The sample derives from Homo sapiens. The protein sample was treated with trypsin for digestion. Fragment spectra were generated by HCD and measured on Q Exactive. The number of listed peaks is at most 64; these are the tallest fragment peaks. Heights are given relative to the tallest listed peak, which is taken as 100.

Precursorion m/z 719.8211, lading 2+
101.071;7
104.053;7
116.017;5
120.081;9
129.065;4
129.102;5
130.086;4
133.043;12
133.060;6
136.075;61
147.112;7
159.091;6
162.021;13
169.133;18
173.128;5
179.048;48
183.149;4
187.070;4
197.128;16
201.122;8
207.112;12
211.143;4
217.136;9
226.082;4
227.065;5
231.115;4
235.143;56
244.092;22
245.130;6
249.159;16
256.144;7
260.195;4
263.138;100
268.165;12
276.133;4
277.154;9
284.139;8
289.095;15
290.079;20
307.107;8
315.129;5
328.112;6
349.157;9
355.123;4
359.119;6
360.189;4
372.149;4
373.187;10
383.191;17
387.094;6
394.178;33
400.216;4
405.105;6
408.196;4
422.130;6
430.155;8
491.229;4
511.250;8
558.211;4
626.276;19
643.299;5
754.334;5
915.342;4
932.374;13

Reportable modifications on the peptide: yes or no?
Yes. To report: carbamidomethylation on C12.

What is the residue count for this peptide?
Peptide length = 12 residues.

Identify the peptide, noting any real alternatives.
YVMLPVADQDQC[Carbamidomethyl] (99%)

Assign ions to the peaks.
101.071 imm(Q) | 104.053 imm(M) | 133.043 imm(C(cam)) | 136.075 imm(Y) | 169.133 int PV-CO | 179.048 y1 | 183.149 int LP-CO | 187.070 int AD | 197.128 int PV | 211.143 int LP | 231.115 int VM | 235.143 a2 | 244.092 int DQ | 245.130 b2-H2O | 263.138 b2 | 268.165 int PVA | 289.095 y2-H2O | 290.079 y2-NH3 | 307.107 y2 | 315.129 int ADQ | 359.119 int DQD | 372.149 int QDQ | 383.191 int PVAD | 394.178 b3 | 405.105 y3-NH3 | 422.130 y3 | 430.155 int ADQD | 511.250 int PVADQ | 626.276 int PVADQD | 915.342 y8-NH3 | 932.374 y8